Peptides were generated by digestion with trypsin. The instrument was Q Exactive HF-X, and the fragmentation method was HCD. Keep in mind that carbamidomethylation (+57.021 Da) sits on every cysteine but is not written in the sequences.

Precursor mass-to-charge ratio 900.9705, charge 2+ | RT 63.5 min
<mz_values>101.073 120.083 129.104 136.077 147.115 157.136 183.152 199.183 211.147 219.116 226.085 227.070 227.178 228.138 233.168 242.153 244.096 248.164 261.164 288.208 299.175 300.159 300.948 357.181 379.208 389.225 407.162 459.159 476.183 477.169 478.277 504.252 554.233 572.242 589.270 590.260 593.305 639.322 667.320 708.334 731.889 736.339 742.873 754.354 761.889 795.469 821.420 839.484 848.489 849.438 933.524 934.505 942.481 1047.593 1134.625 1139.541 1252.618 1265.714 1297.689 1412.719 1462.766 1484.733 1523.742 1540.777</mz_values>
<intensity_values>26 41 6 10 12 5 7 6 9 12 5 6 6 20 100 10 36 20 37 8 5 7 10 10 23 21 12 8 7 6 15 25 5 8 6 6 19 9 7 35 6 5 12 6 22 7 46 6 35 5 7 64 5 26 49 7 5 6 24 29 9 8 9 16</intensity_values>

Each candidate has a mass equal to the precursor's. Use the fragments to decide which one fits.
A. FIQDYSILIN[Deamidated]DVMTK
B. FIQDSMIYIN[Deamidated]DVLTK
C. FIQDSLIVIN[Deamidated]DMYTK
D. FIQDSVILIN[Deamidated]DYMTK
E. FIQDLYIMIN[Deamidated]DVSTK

Answer: A, FIQDYSILIN[Deamidated]DVMTK.

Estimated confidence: 99%
Fragment annotation: 101.073 imm(Q); 120.083 imm(F); 129.104 y1-H2O; 136.077 imm(Y); 147.115 y1; 199.183 IL-CO internal; 227.178 IL internal; 233.168 a2; 242.153 IQ internal; 244.096 QD internal; 248.164 y2; 261.164 b2; 357.181 IQD internal; 379.208 y3; 389.225 b3; 407.162 QDY internal; 478.277 y4; 504.252 b4; 593.305 y5; 639.322 a5; 667.320 b5; 708.334 y6; 736.339 b6-H2O; 754.354 b6; 761.889 y13-H2O++; 821.420 y7; 934.505 y8; 1047.593 y9; 1134.625 y10; 1297.689 y11; 1412.719 y12; 1523.742 y13-NH3; 1540.777 y13